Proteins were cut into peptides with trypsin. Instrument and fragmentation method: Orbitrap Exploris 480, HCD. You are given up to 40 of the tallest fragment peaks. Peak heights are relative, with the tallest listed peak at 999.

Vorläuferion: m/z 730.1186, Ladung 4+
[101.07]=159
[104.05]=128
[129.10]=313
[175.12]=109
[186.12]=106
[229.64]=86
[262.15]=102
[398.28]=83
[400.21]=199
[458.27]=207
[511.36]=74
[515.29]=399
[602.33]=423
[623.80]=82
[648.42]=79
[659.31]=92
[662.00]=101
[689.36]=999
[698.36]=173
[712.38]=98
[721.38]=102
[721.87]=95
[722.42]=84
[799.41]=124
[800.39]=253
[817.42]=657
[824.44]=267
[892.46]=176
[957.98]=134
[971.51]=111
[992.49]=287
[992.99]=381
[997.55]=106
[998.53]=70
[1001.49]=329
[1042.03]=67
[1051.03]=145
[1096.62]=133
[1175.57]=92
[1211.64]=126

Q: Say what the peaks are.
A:
y1 +R	175.12
y2 +S	262.15
y4 +PV	458.27
y4^2	229.64
y5 +G	515.29
y6 +S	602.33
y7 +S	689.36
y8 +Q	817.42
b2 +GK	186.12
b4 +LV	398.28
b5 +I	511.36
b6 +H	648.42
b9 +DAY	997.55
b10 +V	1096.62
b11 +D	1211.64
b16^2	892.46
b17^2 +M	957.98
b18^2 +S	1001.49
b19^2 +V	1051.03
y8-18	799.41
y8-17	800.39
y8-18^2	400.21
b18-18^2	992.49
b18-17^2	992.99
b19-18^2	1042.03
immonium Q	101.07
immonium M	104.05

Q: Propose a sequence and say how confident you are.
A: GKLVIHDAYVDKPMSEMSVQSSGPVSR
Confidence: 99%
Alternative assignments: none in contention

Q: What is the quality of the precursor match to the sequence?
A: Calc. m/z 730.1191, error -0.7 ppm.